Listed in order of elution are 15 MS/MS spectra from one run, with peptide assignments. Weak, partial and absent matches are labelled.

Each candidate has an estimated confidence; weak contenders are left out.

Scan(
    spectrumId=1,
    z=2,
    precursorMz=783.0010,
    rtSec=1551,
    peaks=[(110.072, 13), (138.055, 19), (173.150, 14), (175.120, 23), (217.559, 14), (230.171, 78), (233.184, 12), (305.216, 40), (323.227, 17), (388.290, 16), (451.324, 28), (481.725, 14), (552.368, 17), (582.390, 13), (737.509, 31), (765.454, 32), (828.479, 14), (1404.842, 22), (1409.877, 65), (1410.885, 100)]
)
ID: no confident match

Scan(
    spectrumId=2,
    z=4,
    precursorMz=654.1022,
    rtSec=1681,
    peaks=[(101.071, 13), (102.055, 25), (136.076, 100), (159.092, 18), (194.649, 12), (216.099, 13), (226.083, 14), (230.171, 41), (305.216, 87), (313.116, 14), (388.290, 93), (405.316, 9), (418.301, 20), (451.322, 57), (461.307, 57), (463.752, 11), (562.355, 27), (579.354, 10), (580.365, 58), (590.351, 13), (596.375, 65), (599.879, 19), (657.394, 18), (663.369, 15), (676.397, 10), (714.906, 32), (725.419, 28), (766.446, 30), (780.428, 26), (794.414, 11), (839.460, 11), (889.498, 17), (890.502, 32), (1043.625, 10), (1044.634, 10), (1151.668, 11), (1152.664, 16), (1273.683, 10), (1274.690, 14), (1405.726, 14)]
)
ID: no reliable match

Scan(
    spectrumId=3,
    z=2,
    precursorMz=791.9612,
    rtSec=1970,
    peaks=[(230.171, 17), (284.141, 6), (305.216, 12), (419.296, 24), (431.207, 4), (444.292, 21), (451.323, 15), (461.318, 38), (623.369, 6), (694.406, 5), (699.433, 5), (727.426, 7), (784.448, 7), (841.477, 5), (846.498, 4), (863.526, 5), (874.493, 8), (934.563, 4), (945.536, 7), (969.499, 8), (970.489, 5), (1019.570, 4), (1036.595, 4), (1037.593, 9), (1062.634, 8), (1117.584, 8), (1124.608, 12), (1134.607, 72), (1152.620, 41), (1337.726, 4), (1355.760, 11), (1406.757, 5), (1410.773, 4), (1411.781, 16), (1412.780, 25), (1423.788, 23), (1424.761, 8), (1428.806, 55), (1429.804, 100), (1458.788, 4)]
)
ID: no reliable match

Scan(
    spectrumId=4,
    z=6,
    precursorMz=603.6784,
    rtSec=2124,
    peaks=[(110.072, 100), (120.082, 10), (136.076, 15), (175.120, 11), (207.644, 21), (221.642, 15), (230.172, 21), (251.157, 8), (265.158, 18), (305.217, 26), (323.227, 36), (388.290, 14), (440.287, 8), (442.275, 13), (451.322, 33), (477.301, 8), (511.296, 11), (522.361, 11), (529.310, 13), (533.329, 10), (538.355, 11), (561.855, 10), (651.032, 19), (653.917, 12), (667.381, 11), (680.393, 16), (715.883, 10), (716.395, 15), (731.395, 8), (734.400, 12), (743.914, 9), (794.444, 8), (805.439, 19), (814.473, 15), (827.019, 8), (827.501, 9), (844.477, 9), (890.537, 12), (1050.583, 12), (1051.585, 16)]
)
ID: no reliable match

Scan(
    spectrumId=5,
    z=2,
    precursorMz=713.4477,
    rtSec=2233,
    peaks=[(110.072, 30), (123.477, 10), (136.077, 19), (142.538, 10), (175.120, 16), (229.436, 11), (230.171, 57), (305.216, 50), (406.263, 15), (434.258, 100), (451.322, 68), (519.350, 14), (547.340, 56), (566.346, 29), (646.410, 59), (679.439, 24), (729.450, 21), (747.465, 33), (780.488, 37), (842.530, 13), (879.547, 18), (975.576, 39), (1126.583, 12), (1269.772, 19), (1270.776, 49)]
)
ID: [TMTpro]-EIVTLDK[TMTpro]
How sure: good, 90%
Mass error: +5.1 ppm
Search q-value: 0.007
Protein: Protein phosphatase 1 regulatory subunit 29 (Elfn2, Q68FM6)
Organism: Mus musculus
Order not fixed by the main ion series: none
Peak assignments:
* 451.322 = y1
* 566.346 = y2
* 679.439 = y3
* 780.488 = y4
* 879.547 = y5
* 434.258 = b1
* 547.340 = b2
* 646.410 = b3
* 747.465 = b4
* 975.576 = b6
* 729.450 = b4-H2O
* 842.530 = b5-H2O
* 406.263 = a1
* 519.350 = a2
* 305.216 = intact tag

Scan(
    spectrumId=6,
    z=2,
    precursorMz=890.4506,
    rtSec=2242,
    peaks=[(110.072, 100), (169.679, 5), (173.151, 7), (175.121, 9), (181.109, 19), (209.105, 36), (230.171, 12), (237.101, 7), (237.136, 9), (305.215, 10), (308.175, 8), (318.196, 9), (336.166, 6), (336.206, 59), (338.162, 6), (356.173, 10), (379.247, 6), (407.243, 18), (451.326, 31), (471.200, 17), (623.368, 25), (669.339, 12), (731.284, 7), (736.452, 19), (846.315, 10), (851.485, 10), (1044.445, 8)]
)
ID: [TMTpro]-EM[Oxidation]ESC[Carbamidomethyl]SEK[TMTpro]R
How sure: speculative, 25%
Peak assignments:
* 175.121 = y1
* 736.452 = y3
* 1044.445 = b6
* 305.215 = intact tag

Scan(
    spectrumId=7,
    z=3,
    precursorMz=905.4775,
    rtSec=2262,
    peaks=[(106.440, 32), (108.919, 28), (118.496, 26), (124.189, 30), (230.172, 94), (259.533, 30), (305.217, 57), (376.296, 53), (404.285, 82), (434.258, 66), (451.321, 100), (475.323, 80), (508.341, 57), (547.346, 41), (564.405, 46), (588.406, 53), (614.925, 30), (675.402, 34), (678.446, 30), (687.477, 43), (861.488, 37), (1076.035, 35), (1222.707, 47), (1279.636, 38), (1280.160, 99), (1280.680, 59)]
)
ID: [TMTpro]-EIQQQMESRDEETLELK[TMTpro]
How sure: good, 85%
Mass error: +0.6 ppm
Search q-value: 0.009
Protein: Kinesin-like protein KIF3B (Kif3b, Q61771)
Organism: Mus musculus
Order not fixed by the main ion series: Q4-E15
Peak assignments:
* 451.321 = y1
* 564.405 = y2
* 434.258 = b1
* 547.346 = b2
* 675.402 = b3
* 305.217 = intact tag

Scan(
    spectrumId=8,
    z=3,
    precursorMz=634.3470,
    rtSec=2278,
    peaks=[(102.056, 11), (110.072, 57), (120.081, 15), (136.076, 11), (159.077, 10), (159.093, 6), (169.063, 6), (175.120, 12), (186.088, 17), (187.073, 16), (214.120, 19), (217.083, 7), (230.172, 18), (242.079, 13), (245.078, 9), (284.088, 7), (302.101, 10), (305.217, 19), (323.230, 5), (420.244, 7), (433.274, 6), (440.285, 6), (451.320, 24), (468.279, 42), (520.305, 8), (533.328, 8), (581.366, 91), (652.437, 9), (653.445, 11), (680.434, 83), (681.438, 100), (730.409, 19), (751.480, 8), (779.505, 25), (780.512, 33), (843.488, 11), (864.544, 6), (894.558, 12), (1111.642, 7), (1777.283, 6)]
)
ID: no peptide assigned

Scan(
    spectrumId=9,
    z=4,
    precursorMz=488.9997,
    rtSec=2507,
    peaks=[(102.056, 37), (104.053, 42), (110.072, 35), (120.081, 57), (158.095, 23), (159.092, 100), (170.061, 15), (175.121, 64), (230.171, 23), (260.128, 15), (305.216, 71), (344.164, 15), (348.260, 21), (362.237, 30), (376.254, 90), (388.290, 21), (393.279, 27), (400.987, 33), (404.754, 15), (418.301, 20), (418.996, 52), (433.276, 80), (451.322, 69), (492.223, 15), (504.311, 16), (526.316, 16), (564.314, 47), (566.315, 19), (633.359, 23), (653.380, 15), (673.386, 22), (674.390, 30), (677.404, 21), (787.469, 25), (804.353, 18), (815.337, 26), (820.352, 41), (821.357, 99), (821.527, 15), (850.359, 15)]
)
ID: not identified

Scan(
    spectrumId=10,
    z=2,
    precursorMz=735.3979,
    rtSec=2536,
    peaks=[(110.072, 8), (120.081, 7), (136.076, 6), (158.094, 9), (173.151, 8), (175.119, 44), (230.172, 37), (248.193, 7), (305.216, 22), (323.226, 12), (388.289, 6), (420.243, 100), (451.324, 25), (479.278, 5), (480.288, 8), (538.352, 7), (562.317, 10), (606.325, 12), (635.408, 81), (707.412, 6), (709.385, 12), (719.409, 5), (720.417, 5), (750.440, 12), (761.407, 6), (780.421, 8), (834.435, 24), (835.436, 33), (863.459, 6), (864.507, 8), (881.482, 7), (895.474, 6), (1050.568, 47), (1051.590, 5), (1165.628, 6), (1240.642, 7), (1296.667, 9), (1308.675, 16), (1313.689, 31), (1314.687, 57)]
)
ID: [TMTpro]-DAAFATLVSDR
How sure: fair, 65%
Peak assignments:
* 175.119 = y1
* 761.407 = y7
* 1050.568 = y10
* 420.243 = b1
* 562.317 = b3
* 709.385 = b4
* 780.421 = b5
* 881.482 = b6
* 158.094 = y1-NH3
* 863.459 = b6-H2O
* 120.081 = imm F
* 305.216 = intact tag

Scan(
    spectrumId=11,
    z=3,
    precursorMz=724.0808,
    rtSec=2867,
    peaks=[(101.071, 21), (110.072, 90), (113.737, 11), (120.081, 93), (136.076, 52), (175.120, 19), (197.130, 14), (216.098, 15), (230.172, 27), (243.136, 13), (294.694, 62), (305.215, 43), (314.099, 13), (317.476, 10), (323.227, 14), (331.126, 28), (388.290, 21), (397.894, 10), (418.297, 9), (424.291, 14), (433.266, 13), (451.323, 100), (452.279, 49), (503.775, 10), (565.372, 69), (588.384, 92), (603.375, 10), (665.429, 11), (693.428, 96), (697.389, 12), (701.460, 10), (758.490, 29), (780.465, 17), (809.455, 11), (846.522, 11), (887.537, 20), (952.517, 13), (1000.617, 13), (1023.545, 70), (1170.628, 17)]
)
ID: [TMTpro]-TGRC[Carbamidomethyl]IMFLEGHLK[TMTpro]
How sure: tentative, 55%
Close rivals: [TMTpro]-TGRC[Carbamidomethyl]IMFLEGLHK[TMTpro] [speculative, 25%]
Two adjacent residues could be the other way round.
Peak assignments (first sequence):
* 451.323 = y1
* 701.460 = y3
* 758.490 = y4
* 887.537 = y5
* 1000.617 = y6
* 1023.545 = b6
* 1170.628 = b7
* 110.072 = imm H
* 120.081 = imm F
* 305.215 = intact tag

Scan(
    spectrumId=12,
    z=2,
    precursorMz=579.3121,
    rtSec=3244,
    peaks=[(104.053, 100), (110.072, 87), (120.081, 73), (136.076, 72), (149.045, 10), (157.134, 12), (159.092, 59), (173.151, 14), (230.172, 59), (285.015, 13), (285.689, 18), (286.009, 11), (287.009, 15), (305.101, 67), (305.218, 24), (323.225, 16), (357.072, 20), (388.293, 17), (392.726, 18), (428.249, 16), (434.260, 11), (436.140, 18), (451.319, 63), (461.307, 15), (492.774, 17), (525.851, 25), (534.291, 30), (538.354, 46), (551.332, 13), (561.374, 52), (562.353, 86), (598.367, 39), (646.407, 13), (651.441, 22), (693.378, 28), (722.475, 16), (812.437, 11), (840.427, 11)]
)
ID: [Acetyl]-MMMALSK[TMTpro]
How sure: good, 85%
Mass error: +10.1 ppm
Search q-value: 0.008
Protein: SWI/SNF-related matrix-associated actin-dependent regulator of chromatin subfamily B member 1 (Smarcb1, Q9Z0H3)
Organism: Mus musculus
Order not fixed by the main ion series: none
Peak assignments:
* 451.319 = y1
* 538.354 = y2
* 651.441 = y3
* 722.475 = y4
* 492.774 = y6 2+
* 305.101 = b2
* 436.140 = b3
* 104.053 = imm M

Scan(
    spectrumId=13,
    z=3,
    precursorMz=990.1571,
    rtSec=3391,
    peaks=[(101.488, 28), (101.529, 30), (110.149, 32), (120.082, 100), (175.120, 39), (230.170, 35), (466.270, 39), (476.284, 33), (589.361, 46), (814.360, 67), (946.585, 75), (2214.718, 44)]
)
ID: unassigned

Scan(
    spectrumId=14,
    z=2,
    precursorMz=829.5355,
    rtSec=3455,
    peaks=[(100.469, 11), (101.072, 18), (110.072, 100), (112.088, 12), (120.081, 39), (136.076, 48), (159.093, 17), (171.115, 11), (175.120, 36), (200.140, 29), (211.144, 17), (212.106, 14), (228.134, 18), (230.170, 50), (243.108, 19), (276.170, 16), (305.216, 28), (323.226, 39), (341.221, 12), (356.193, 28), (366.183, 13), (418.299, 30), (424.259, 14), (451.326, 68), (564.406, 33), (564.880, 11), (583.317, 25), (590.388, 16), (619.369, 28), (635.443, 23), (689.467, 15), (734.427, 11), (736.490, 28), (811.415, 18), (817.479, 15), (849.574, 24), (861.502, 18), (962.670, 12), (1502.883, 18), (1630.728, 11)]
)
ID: unknown

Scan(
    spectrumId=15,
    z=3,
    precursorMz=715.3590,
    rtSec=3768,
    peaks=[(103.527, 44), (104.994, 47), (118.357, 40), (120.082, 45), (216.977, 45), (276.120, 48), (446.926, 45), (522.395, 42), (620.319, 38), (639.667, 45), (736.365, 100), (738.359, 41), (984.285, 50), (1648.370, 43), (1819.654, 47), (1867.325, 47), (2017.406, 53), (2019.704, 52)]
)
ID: unknown

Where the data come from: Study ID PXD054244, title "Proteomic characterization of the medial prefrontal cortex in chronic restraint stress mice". Source organism: Mus musculus. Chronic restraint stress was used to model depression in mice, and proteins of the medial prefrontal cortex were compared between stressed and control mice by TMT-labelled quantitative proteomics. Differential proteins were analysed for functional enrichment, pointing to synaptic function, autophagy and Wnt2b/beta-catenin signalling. Experimental condition: material: medial prefrontal cortex. The proteins had been digested by trypsin. Instrument: Orbitrap Fusion Lumos.